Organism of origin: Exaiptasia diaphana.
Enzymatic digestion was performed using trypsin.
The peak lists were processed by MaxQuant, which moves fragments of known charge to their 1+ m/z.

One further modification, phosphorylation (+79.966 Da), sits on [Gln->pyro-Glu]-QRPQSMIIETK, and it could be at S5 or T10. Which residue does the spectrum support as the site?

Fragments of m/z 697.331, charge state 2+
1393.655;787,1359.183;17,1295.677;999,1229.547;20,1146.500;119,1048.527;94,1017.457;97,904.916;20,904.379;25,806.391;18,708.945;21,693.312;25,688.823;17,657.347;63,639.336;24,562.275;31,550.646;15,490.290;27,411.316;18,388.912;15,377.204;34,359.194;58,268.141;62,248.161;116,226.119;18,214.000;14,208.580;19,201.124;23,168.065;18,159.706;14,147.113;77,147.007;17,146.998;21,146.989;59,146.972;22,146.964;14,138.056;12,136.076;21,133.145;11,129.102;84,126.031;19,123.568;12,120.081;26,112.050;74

y2 at 248.161, b8 at 1017.457 and b9 at 1146.500 will fit S5 but will not fit T10. S5 bears the modification, and the peptide is [Gln->pyro-Glu]-QRPQS[Phospho]MIIETK.

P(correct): 99%
Fragment annotation: 129.102: y1-H2O | 147.113: y1 | 248.161: y2 | 268.141: b2 | 359.194: y3-H2O | 377.204: y3 | 490.290: y4 | 562.275: b5-H3PO4 | 688.823: p-NH3²⁺ | 693.312: b6-H3PO4 | 806.391: b7-H3PO4 | 904.379: b7 | 1017.457: b8 | 1048.527: b9-H3PO4 | 1146.500: b9 | 1229.547: b10-H2O | 1393.655: p